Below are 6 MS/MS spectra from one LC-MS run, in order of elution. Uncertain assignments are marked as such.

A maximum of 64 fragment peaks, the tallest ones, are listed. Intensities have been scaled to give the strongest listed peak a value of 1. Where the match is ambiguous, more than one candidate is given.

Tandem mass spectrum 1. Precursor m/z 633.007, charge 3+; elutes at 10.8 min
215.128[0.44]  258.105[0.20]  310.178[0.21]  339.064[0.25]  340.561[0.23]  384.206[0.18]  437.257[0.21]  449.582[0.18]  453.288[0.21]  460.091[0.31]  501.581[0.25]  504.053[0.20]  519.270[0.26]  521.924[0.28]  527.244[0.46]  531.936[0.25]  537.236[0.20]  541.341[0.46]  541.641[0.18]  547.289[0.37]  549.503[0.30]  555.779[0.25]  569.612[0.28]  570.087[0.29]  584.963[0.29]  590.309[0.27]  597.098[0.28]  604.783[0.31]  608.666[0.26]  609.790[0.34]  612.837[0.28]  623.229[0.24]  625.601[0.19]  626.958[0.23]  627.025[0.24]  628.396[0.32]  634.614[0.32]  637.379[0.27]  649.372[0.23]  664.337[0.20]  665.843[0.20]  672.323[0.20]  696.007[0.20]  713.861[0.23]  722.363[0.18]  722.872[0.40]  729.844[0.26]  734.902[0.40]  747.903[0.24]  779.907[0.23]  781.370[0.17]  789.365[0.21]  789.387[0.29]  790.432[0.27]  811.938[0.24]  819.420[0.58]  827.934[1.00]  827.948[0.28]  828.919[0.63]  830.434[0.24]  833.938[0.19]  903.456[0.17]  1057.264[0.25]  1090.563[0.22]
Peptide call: KNPLPSKETIEQEKQAG
Estimated probability: 0.90
Could also be: none close
Monoisotopic mass: 1895.9953 Da; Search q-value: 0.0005
Peak labels:
215.128[0.44](?)  258.105[0.20](y3-NH3)  310.178[0.21](b6-H2O++)  339.064[0.25](?)  340.561[0.23](?)  384.206[0.18](?)  437.257[0.21](?)  449.582[0.18](?)  453.288[0.21](b4)  460.091[0.31](?)  501.581[0.25](?)  504.053[0.20](?)  519.270[0.26](?)  521.924[0.28](?)  527.244[0.46](?)  531.936[0.25](?)  537.236[0.20](?)  541.341[0.46](?)  541.641[0.18](?)  547.289[0.37](?)  549.503[0.30](?)  555.779[0.25](?)  569.612[0.28](?)  570.087[0.29](?)  584.963[0.29](?)  590.309[0.27](y16+++)  597.098[0.28](?)  604.783[0.31](?)  608.666[0.26](?)  609.790[0.34](?)  612.837[0.28](?)  623.229[0.24](?)  625.601[0.19](?)  626.958[0.23](?)  627.025[0.24](?)  628.396[0.32](?)  634.614[0.32](?)  637.379[0.27](b6)  649.372[0.23](?)  664.337[0.20](?)  665.843[0.20](y12-NH3++)  672.323[0.20](?)  696.007[0.20](?)  713.861[0.23](y13-H2O++)  722.363[0.18](?)  722.872[0.40](y13++)  729.844[0.26](?)  734.902[0.40](?)  747.903[0.24](b13++)  779.907[0.23](?)  781.370[0.17](?)  789.365[0.21](y7)  789.387[0.29](?)  790.432[0.27](?)  811.938[0.24](b14++)  819.420[0.58](y15-NH3++)  827.934[1.00](y15++)  827.948[0.28](?)  828.919[0.63](?)  830.434[0.24](?)  833.938[0.19](?)  903.456[0.17](?)  1057.264[0.25](?)  1090.563[0.22](?)

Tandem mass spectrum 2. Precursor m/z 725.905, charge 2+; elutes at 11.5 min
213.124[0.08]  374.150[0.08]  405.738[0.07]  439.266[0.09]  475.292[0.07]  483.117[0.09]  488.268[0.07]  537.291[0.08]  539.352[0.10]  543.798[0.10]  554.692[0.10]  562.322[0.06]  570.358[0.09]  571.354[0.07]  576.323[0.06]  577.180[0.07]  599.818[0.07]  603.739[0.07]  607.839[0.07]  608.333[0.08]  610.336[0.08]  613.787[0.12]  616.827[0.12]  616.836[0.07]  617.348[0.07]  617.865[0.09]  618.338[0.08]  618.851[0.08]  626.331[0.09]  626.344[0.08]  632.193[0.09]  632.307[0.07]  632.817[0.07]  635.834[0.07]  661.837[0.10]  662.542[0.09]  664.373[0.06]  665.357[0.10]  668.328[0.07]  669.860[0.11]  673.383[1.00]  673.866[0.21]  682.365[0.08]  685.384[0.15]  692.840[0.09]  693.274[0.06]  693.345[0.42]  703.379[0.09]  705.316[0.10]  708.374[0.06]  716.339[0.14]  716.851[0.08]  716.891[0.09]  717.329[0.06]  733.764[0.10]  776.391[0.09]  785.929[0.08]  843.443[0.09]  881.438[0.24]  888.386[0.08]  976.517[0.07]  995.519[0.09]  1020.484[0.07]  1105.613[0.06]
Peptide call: KAKEIGFSDKQIS
Estimated probability: 0.90
Could also be: none close
Monoisotopic mass: 1449.7827 Da; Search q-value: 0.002
Peak labels:
213.124[0.08](?)  374.150[0.08](?)  405.738[0.07](?)  439.266[0.09](b4-H2O)  475.292[0.07](y4)  483.117[0.09](?)  488.268[0.07](?)  537.291[0.08](?)  539.352[0.10](?)  543.798[0.10](b10-H2O++)  554.692[0.10](?)  562.322[0.06](?)  570.358[0.09](b5)  571.354[0.07](?)  576.323[0.06](?)  577.180[0.07](?)  599.818[0.07](?)  603.739[0.07](?)  607.839[0.07](b11-H2O++)  608.333[0.08](b11-NH3++)  610.336[0.08](?)  613.787[0.12](?)  616.827[0.12](?)  616.836[0.07](b11++)  617.348[0.07](?)  617.865[0.09](?)  618.338[0.08](?)  618.851[0.08](?)  626.331[0.09](y11++)  626.344[0.08](?)  632.193[0.09](?)  632.307[0.07](?)  632.817[0.07](?)  635.834[0.07](?)  661.837[0.10](?)  662.542[0.09](?)  664.373[0.06](b12-H2O++)  665.357[0.10](?)  668.328[0.07](?)  669.860[0.11](?)  673.383[1.00](b12++)  673.866[0.21](?)  682.365[0.08](?)  685.384[0.15](?)  692.840[0.09](?)  693.274[0.06](?)  693.345[0.42](?)  703.379[0.09](?)  705.316[0.10](?)  708.374[0.06](?)  716.339[0.14](?)  716.851[0.08](?)  716.891[0.09](prec-H2O++)  717.329[0.06](?)  733.764[0.10](?)  776.391[0.09](?)  785.929[0.08](?)  843.443[0.09](?)  881.438[0.24](y8)  888.386[0.08](?)  976.517[0.07](b9)  995.519[0.09](?)  1020.484[0.07](?)  1105.613[0.06](?)

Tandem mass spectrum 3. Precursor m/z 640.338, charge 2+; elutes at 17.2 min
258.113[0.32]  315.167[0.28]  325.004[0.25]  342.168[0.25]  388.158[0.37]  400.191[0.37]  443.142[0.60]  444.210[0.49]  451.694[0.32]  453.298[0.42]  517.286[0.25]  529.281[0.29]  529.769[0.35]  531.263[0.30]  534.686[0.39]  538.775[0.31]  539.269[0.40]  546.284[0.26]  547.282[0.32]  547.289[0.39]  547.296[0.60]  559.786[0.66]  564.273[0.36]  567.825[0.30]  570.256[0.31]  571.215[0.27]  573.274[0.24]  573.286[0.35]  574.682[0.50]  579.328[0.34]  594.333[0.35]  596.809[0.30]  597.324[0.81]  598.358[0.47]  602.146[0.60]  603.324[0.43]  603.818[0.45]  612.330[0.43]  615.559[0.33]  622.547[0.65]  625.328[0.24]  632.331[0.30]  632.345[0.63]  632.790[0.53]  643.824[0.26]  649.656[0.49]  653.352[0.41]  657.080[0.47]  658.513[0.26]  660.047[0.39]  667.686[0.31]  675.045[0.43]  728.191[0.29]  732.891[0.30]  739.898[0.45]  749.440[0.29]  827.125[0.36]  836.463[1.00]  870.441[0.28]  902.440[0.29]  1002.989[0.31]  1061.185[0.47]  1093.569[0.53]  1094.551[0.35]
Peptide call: SVQESLERKFG
Estimated probability: 0.99
Could also be: none close
Monoisotopic mass: 1278.6568 Da; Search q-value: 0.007
Peak labels:
258.113[0.32](?)  315.167[0.28](b3)  325.004[0.25](?)  342.168[0.25](?)  388.158[0.37](?)  400.191[0.37](?)  443.142[0.60](?)  444.210[0.49](b4)  451.694[0.32](?)  453.298[0.42](?)  517.286[0.25](?)  529.281[0.29](b9++)  529.769[0.35](?)  531.263[0.30](?)  534.686[0.39](?)  538.775[0.31](y9-NH3++)  539.269[0.40](?)  546.284[0.26](?)  547.282[0.32](?)  547.289[0.39](y9++)  547.296[0.60](?)  559.786[0.66](?)  564.273[0.36](?)  567.825[0.30](?)  570.256[0.31](?)  571.215[0.27](?)  573.274[0.24](?)  573.286[0.35](?)  574.682[0.50](?)  579.328[0.34](?)  594.333[0.35](?)  596.809[0.30](?)  597.324[0.81](?)  598.358[0.47](?)  602.146[0.60](?)  603.324[0.43](?)  603.818[0.45](?)  612.330[0.43](?)  615.559[0.33](?)  622.547[0.65](?)  625.328[0.24](?)  632.331[0.30](?)  632.345[0.63](?)  632.790[0.53](?)  643.824[0.26](?)  649.656[0.49](?)  653.352[0.41](?)  657.080[0.47](?)  658.513[0.26](?)  660.047[0.39](?)  667.686[0.31](?)  675.045[0.43](?)  728.191[0.29](?)  732.891[0.30](?)  739.898[0.45](?)  749.440[0.29](y6)  827.125[0.36](?)  836.463[1.00](y7)  870.441[0.28](?)  902.440[0.29](?)  1002.989[0.31](?)  1061.185[0.47](?)  1093.569[0.53](y9)  1094.551[0.35](?)

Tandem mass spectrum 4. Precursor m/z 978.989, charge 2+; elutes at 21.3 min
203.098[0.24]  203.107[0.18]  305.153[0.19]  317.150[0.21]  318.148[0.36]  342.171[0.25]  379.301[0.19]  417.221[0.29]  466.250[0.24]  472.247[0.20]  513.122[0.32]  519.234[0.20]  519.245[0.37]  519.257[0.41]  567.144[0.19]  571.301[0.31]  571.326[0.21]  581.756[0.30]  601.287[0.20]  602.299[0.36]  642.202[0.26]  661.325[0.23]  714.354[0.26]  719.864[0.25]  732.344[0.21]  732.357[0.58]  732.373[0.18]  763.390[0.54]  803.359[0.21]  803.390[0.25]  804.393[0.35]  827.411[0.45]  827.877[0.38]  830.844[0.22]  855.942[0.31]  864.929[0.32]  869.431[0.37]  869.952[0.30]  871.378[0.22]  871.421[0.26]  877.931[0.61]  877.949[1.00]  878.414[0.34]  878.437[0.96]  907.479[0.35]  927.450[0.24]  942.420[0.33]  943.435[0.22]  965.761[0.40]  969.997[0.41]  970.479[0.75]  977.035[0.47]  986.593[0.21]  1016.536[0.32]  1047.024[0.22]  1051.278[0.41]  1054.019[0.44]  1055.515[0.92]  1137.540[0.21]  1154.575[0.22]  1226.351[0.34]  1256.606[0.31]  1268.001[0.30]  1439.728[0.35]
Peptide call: RQVADEGDALVAGGVSQTPS
Estimated probability: 0.90
Could also be: none close
Monoisotopic mass: 1955.9548 Da; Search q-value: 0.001
Peak labels:
203.098[0.24](?)  203.107[0.18](?)  305.153[0.19](?)  317.150[0.21](?)  318.148[0.36](?)  342.171[0.25](?)  379.301[0.19](?)  417.221[0.29](?)  466.250[0.24](?)  472.247[0.20](?)  513.122[0.32](?)  519.234[0.20](?)  519.245[0.37](y5)  519.257[0.41](b10-H2O++)  567.144[0.19](?)  571.301[0.31](?)  571.326[0.21](?)  581.756[0.30](?)  601.287[0.20](y6-NH3)  602.299[0.36](?)  642.202[0.26](?)  661.325[0.23](b14-H2O++)  714.354[0.26](y8-H2O)  719.864[0.25](b15++)  732.344[0.21](?)  732.357[0.58](y8)  732.373[0.18](?)  763.390[0.54](b16++)  803.359[0.21](?)  803.390[0.25](y9)  804.393[0.35](?)  827.411[0.45](b17++)  827.877[0.38](?)  830.844[0.22](?)  855.942[0.31](?)  864.929[0.32](?)  869.431[0.37](b18-NH3++)  869.952[0.30](?)  871.378[0.22](b8)  871.421[0.26](?)  877.931[0.61](b18++)  877.949[1.00](?)  878.414[0.34](?)  878.437[0.96](b18++ iso1)  907.479[0.35](?)  927.450[0.24](?)  942.420[0.33](b9)  943.435[0.22](?)  965.761[0.40](?)  969.997[0.41](prec-H2O++)  970.479[0.75](prec-NH3++)  977.035[0.47](?)  986.593[0.21](?)  1016.536[0.32](?)  1047.024[0.22](?)  1051.278[0.41](?)  1054.019[0.44](?)  1055.515[0.92](b10)  1137.540[0.21](b11-NH3)  1154.575[0.22](b11)  1226.351[0.34](?)  1256.606[0.31](?)  1268.001[0.30](?)  1439.728[0.35](?)

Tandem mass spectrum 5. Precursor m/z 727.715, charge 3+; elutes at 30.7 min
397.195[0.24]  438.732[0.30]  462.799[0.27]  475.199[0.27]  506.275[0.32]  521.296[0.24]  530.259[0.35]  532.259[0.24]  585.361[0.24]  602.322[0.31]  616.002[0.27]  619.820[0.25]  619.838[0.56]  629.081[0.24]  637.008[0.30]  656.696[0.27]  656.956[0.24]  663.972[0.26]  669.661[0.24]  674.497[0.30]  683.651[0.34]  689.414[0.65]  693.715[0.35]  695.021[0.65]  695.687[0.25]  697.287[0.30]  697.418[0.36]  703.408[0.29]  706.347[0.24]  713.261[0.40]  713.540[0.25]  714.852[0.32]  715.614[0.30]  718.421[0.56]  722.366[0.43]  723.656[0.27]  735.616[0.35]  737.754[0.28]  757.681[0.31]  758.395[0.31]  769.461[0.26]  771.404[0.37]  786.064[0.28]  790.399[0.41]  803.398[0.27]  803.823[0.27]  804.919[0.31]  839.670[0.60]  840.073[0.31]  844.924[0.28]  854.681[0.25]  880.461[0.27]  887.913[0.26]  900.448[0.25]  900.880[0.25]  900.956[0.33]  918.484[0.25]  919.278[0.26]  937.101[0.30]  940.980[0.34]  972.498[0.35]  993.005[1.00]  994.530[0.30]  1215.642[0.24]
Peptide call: VPAINVNDSVTKSKFDNLYG
Estimated probability: 0.60
Could also be: none close
Peak labels:
397.195[0.24](?)  438.732[0.30](?)  462.799[0.27](?)  475.199[0.27](?)  506.275[0.32](?)  521.296[0.24](?)  530.259[0.35](?)  532.259[0.24](?)  585.361[0.24](?)  602.322[0.31](?)  616.002[0.27](?)  619.820[0.25](?)  619.838[0.56](b12++)  629.081[0.24](?)  637.008[0.30](?)  656.696[0.27](?)  656.956[0.24](?)  663.972[0.26](?)  669.661[0.24](?)  674.497[0.30](?)  683.651[0.34](?)  689.414[0.65](?)  693.715[0.35](?)  695.021[0.65](?)  695.687[0.25](?)  697.287[0.30](?)  697.418[0.36](?)  703.408[0.29](?)  706.347[0.24](?)  713.261[0.40](?)  713.540[0.25](?)  714.852[0.32](?)  715.614[0.30](?)  718.421[0.56](?)  722.366[0.43](?)  723.656[0.27](?)  735.616[0.35](?)  737.754[0.28](?)  757.681[0.31](?)  758.395[0.31](?)  769.461[0.26](?)  771.404[0.37](?)  786.064[0.28](?)  790.399[0.41](?)  803.398[0.27](?)  803.823[0.27](?)  804.919[0.31](?)  839.670[0.60](?)  840.073[0.31](?)  844.924[0.28](?)  854.681[0.25](?)  880.461[0.27](?)  887.913[0.26](?)  900.448[0.25](?)  900.880[0.25](?)  900.956[0.33](y16++)  918.484[0.25](?)  919.278[0.26](?)  937.101[0.30](?)  940.980[0.34](?)  972.498[0.35](?)  993.005[1.00](y18++)  994.530[0.30](?)  1215.642[0.24](?)

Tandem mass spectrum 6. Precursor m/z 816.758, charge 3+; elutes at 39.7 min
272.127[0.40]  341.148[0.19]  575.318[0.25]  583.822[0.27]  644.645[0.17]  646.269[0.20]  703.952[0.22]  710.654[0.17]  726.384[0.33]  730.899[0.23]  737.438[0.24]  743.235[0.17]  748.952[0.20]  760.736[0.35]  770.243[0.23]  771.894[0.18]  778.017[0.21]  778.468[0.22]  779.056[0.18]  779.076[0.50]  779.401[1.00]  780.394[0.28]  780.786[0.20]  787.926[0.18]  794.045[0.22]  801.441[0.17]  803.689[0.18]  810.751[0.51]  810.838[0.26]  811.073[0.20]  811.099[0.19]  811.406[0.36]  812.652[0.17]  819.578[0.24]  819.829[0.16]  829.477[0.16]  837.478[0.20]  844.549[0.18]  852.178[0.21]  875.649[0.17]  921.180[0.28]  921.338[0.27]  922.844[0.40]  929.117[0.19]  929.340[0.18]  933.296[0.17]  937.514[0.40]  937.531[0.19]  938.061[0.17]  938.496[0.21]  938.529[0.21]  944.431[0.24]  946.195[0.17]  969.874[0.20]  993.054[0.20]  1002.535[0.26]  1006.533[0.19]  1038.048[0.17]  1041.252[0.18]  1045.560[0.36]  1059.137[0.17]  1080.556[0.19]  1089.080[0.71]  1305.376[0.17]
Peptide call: (ac)-AGTSSEAEAEALAAARERSRLFL
Estimated probability: 0.90
Could also be: none close
Monoisotopic mass: 2447.2405 Da; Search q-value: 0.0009
Peak labels:
272.127[0.40](b3)  341.148[0.19](b4-H2O)  575.318[0.25](?)  583.822[0.27](?)  644.645[0.17](?)  646.269[0.20](b7)  703.952[0.22](?)  710.654[0.17](?)  726.384[0.33](y20+++)  730.899[0.23](?)  737.438[0.24](y13++)  743.235[0.17](?)  748.952[0.20](?)  760.736[0.35](?)  770.243[0.23](?)  771.894[0.18](?)  778.017[0.21](?)  778.468[0.22](?)  779.056[0.18](?)  779.076[0.50](y22+++)  779.401[1.00](?)  780.394[0.28](?)  780.786[0.20](?)  787.926[0.18](?)  794.045[0.22](?)  801.441[0.17](?)  803.689[0.18](?)  810.751[0.51](prec-H2O+++)  810.838[0.26](?)  811.073[0.20](prec-NH3+++)  811.099[0.19](?)  811.406[0.36](prec-NH3+++ iso1)  812.652[0.17](?)  819.578[0.24](?)  819.829[0.16](?)  829.477[0.16](?)  837.478[0.20](y15++)  844.549[0.18](?)  852.178[0.21](?)  875.649[0.17](?)  921.180[0.28](?)  921.338[0.27](?)  922.844[0.40](?)  929.117[0.19](?)  929.340[0.18](?)  933.296[0.17](?)  937.514[0.40](y17++)  937.531[0.19](?)  938.061[0.17](?)  938.496[0.21](?)  938.529[0.21](?)  944.431[0.24](?)  946.195[0.17](?)  969.874[0.20](?)  993.054[0.20](?)  1002.535[0.26](?)  1006.533[0.19](?)  1038.048[0.17](?)  1041.252[0.18](?)  1045.560[0.36](y19++)  1059.137[0.17](?)  1080.556[0.19](y20-NH3++)  1089.080[0.71](y20++)  1305.376[0.17](?)

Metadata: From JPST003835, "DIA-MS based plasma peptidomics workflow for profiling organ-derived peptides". Derived from Mus musculus. Sample conditions: material: liver; extract: endogenous peptide extract. Sample preparation did not include digestion with a protease. Instrument used: timsTOF HT.